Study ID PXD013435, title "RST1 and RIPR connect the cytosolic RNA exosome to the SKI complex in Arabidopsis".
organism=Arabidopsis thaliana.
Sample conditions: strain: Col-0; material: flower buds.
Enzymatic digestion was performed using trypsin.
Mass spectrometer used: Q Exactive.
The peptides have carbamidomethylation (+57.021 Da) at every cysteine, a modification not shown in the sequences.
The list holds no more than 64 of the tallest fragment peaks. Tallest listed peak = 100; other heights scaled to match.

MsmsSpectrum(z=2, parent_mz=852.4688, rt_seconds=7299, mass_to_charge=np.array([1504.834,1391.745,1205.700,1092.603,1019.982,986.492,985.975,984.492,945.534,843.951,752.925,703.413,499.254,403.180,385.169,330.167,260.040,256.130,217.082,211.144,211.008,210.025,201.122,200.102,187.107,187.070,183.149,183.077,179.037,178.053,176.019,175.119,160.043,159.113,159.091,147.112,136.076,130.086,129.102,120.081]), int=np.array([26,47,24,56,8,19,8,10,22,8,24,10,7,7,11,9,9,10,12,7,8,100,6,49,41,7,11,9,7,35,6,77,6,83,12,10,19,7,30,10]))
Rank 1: AQLGEIFELDRATLK [0.99]
Chemical formula: C76H126N20O24
Share of listed intensity explained: 40%
Neutral mass: 1702.923 Da
Order taken from the database: A1-Q2, G4-E5, E8-L9, D10-L14
Annotated peaks: 1092.60 y9, 200.10 b2, 1391.75 y12, 129.10 y1-H2O, 1504.83 y13, 1205.70 y10, 752.93 y13++, 945.53 y8, 120.08 imm(F), 703.41 y6, 984.49 b9-NH3, 147.11 y1, 183.08 b2-NH3, 843.95 precursor-NH3++, 130.09 y1-NH3, 499.25 b5